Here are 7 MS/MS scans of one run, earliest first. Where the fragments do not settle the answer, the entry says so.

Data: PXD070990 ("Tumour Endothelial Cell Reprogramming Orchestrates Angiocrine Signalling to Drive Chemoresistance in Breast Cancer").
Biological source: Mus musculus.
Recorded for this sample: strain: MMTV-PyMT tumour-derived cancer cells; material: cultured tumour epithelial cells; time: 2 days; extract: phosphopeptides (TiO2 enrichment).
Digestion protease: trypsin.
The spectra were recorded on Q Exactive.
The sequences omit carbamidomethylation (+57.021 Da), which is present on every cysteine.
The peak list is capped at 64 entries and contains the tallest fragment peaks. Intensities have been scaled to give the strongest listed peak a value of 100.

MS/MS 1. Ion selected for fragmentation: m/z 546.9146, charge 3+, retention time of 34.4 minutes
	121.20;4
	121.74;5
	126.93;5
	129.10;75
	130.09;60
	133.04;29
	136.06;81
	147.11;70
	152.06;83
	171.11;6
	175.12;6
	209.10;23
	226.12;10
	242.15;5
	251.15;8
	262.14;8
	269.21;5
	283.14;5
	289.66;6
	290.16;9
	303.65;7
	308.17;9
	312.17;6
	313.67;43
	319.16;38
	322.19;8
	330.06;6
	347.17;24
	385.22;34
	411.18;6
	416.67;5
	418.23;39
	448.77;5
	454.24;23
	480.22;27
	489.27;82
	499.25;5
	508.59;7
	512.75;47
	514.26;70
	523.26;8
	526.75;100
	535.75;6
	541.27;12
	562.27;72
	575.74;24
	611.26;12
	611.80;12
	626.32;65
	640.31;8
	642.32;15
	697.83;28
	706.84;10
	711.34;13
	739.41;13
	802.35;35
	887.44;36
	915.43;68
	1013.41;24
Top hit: RLDS[Phospho]STCLHAVGDK
Probability: 55%
Other possibilities: RLDSS[Phospho]TCLHAVGDK, probability 30%; RLDSST[Phospho]CLHAVGDK, probability 15%
These differ only in where the modification sits.
Neutral mass: 1637.722 Da
Fragment matches, assuming the first: y1 (147.11), y2 (262.14), y3 (319.16), y4 (418.23), y5 (489.27), y6 (626.32), y6++ (313.67), y7 (739.41), b3 (385.22), b8 (1013.41), b9++ (575.74), b10++ (611.26), y1-H2O (129.10), y1-NH3 (130.09), y10-NH3++ (535.75), b4-H3PO4 (454.24), b5-H3PO4 (541.27), b6-H3PO4 (642.32), b7-H3PO4 (802.35), b8-H3PO4 (915.43), b9-H3PO4++ (526.75), b10-H3PO4++ (562.27), b11-H3PO4++ (611.80), b12-H3PO4++ (640.31), b13-H3PO4++ (697.83), precursor-H3PO4+++ (514.26), int AV (171.11), int HA (209.10), int LH (251.15), int HAV (308.17), int LHA (322.19), int CLH (411.18), C(cam) immonium (133.04)

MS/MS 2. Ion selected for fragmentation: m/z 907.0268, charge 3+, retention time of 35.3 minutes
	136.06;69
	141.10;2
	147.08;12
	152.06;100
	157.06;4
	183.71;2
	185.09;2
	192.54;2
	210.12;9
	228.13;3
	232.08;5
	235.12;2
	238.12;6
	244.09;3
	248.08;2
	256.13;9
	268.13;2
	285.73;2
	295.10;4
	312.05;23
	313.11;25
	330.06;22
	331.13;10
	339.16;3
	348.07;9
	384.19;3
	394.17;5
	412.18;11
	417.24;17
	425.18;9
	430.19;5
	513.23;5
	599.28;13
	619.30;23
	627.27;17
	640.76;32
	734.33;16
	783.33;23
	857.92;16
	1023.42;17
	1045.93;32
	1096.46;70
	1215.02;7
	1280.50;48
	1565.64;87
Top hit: SS[Phospho]SSVTTSEAHPSTPCSSDDSDLER
Probability: 50%
Other possibilities: S[Phospho]SSSVTTSEAHPSTPCSSDDSDLER, probability 25%; SSS[Phospho]SVTTSEAHPSTPCSSDDSDLER, probability 15%; SSSS[Phospho]VTTSEAHPSTPCSSDDSDLER, probability 10%
These differ only in where the modification sits.
Neutral mass: 2718.059 Da
Fragment matches, assuming the first: y3 (417.24), y5 (619.30), y6 (734.33), y7++ (425.18), y9 (1023.42), y11 (1280.50), y11++ (640.76), y14 (1565.64), y14++ (783.33), y19++ (1045.93), y20++ (1096.46), b2-H3PO4 (157.06), b3-H3PO4 (244.09), b4-H3PO4 (331.13), b5-H3PO4 (430.19), int PS (185.09), int HP (235.12)

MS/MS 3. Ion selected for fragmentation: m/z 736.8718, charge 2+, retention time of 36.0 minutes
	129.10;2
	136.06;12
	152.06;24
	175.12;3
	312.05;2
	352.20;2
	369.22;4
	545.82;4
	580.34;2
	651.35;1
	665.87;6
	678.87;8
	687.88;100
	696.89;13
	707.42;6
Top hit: TNS[Phospho]LNRPGALPPR
Probability: 85%
Other possibilities: T[Phospho]NSLNRPGALPPR, probability 5%
These differ only in where the modification sits.
Mods: phosphorylation on S3
Explained intensity: 64%
Neutral mass: 1471.729 Da
Fragment matches, assuming the first: y1 (175.12), y3 (369.22), y7 (707.42), y10++ (545.82), y3-NH3 (352.20), y11-H3PO4++ (580.34), precursor-H3PO4++ (687.88)

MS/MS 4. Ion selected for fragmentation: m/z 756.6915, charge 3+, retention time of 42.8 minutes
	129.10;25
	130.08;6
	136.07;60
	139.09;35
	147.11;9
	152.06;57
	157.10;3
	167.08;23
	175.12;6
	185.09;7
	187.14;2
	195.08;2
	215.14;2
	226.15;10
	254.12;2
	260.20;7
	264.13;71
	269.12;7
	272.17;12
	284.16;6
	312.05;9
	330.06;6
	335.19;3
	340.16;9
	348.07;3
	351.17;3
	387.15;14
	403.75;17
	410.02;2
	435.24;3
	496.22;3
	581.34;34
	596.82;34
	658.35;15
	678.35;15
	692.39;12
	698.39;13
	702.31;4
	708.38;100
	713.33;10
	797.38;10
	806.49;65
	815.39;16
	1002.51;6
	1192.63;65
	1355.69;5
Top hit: S[Phospho]PPSYSTLYPSSDPKPSHLK
Probability: 95%
Other possibilities: none
Mods: phosphorylation on S1
Explained intensity: 53%
Neutral mass: 2267.053 Da
Fragment matches: y1 (147.11), y2 (260.20), y5 (581.34), y7 (806.49), y7++ (403.75), y11 (1192.63), y11++ (596.82), y12 (1355.69), y12++ (678.35), y18++ (1002.51), y1-H2O (129.10), y1-NH3 (130.08), b2-H3PO4 (167.08), b3-H3PO4 (264.13), b4-H3PO4 (351.17), b7-H3PO4 (702.31), b8-H3PO4 (815.39), int PS-CO (157.10), int PS (185.09), int TL-CO (187.14), int TL (215.14), int PK (226.15), int PSSD (387.15)

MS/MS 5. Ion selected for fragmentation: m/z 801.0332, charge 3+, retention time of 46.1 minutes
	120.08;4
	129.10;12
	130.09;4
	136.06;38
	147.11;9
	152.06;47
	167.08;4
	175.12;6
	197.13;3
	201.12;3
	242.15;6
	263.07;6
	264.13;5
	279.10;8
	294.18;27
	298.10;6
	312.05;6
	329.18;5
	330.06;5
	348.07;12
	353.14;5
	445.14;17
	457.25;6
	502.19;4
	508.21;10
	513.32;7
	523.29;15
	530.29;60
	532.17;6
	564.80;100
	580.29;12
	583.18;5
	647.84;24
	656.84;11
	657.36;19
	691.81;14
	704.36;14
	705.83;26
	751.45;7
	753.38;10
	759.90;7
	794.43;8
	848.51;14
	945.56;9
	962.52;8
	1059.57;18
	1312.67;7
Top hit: EADM[Oxidation]SSIQIPSS[Phospho]PPAHGSPQLR
Probability: 80%
Other possibilities: EADM[Oxidation]SSIQIPS[Phospho]SPPAHGSPQLR, probability 10%
These differ only in where the modification sits.
Neutral mass: 2400.078 Da
Fragment matches, assuming the first: y1 (175.12), y4 (513.32), y6 (657.36), y6++ (329.18), y7 (794.43), y9 (962.52), y10 (1059.57), y10++ (530.29), y13++ (705.83), y11-H3PO4++ (564.80), y13-H3PO4 (1312.67), y13-H3PO4++ (656.84), b3-H2O (298.10), b4-H2O (445.14), b5-H2O (532.17), int SI (201.12), int IQ (242.15), int DM[Oxidation] (263.07)

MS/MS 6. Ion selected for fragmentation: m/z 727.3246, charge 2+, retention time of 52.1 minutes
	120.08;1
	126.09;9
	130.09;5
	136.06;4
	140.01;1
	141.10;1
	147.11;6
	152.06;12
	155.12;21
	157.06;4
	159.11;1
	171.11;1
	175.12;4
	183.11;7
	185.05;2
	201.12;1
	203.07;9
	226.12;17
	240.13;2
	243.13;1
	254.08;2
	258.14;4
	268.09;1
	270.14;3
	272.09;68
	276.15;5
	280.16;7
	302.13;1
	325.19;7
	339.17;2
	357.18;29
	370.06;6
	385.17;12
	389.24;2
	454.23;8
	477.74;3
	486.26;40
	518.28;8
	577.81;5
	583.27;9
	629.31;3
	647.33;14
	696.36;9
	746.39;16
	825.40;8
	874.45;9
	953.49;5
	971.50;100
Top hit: SDS[Phospho]LPQVEELEK
Probability: 95%
Other possibilities: none
Mods: phosphorylation on S3
Explained intensity: 80%
Neutral mass: 1452.635 Da
Fragment matches: y1 (147.11), y2 (276.15), y3 (389.24), y4 (518.28), y5 (647.33), y6 (746.39), y7 (874.45), y8 (971.50), y8++ (486.26), b2 (203.07), b3 (370.06), y1-NH3 (130.09), y2-H2O (258.14), y5-H2O (629.31), y8-H2O (953.49), y8-NH3++ (477.74), b2-H2O (185.05), b3-H3PO4 (272.09), b4-H3PO4 (385.17), int PQ (226.12), int EL (243.13), int PQV (325.19), int QVE-H2O (339.17), int QVE (357.18), int PQVE (454.23), int PQVEE (583.27), int PQVEEL (696.36)

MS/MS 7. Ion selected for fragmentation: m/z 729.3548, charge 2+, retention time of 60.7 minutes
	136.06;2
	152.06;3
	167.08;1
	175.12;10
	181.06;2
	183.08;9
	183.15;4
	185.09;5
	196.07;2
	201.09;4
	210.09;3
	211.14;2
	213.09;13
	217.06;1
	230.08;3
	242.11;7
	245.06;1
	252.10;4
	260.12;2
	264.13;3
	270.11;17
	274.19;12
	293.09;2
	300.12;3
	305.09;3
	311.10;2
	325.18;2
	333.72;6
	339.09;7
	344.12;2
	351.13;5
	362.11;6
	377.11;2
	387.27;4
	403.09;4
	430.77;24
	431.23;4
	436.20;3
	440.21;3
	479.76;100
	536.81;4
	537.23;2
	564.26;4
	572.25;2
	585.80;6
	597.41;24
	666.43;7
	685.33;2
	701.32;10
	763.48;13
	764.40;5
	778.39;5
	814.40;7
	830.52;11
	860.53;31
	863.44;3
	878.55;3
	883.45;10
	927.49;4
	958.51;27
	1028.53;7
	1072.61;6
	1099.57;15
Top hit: [Acetyl]-ASSPDPPS[Phospho]PLLVR
Probability: 99%
Other possibilities: none
Mods: acetylation on the N-terminus and phosphorylation on S8
Explained intensity: 71%
Neutral mass: 1456.695 Da
Fragment matches: y1 (175.12), y2 (274.19), y3 (387.27), y5 (597.41), y6 (764.40), y7++ (431.23), y8 (958.51), y8++ (479.76), y10++ (585.80), b2 (201.09), y6-H3PO4 (666.43), y6-H3PO4++ (333.72), y7-H3PO4 (763.48), y8-H3PO4 (860.53), y8-H3PO4++ (430.77), y10-H3PO4 (1072.61), y10-H3PO4++ (536.81), b2-H2O (183.08), b3-H2O (270.11), a3 (260.12), int SP-H2O (167.08), int PL-CO (183.15), int SP (185.09), int PL (211.14), int PD (213.09), int SPD (300.12), int PPS[Phospho] (362.11), int PPS[Phospho]PL (572.25), int PPS[Phospho]PLL (685.33)